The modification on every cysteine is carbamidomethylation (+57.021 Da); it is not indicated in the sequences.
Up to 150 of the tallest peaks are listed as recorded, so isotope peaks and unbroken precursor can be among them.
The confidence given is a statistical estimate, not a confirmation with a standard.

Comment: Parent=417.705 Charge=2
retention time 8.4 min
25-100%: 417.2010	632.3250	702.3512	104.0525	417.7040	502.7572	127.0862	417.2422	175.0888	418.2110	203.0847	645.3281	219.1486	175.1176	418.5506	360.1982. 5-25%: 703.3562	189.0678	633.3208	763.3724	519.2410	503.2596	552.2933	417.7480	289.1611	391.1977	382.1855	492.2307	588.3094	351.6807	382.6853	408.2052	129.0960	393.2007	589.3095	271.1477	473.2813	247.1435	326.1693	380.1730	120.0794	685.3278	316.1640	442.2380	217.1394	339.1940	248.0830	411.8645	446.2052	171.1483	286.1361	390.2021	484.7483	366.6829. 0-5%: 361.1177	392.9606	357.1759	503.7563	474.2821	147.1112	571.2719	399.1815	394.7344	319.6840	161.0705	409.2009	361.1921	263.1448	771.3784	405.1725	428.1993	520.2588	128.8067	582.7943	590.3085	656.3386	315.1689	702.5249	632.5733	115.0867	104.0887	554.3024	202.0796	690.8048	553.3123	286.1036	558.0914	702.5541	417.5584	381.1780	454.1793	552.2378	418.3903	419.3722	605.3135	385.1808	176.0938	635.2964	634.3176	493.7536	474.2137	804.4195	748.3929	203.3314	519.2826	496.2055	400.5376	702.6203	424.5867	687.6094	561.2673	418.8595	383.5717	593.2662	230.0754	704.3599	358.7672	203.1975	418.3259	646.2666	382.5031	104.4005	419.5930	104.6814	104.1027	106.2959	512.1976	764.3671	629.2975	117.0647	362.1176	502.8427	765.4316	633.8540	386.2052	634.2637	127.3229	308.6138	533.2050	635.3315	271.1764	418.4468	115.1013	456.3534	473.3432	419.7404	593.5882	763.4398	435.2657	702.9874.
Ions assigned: y1+ (175.1176) | y2+ (289.1611) | y3+ (360.1982) | y4+ (473.2813) | y5+ (588.3094) | y6+ (645.3281) | y7+ (702.3512) | y7++ (351.6807) | b2+ (189.0678) | b4+ (361.1177) | y7-NH3+ (685.3278) | precursor++ (417.2010) | internal GGD (230.0754) | internal GDIA (357.1759) | immonium M (104.0525) | b4+ isotope (362.1176) | precursor++ isotope (417.7040) | y5+ isotope (589.3095) | y5+ 2nd isotope (590.3085)
Suggested sequence: MGGDIANR at M+1
How sure: 0.90
Modifications: none; Formula: C32H56N12O12S; Cleavages seen: 7 of 7; Measured neutral mass: 833.395 Da (M+1 peak); Order not fixed by the main ion series: none

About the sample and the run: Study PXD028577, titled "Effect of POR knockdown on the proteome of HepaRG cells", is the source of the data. Sample from Homo sapiens. Conditions of this sample: strain: HepaRG; material: differentiated HepaRG cells. The sample was digested using trypsin. Instrument | 6550 iFunnel Q-TOF LC/MS.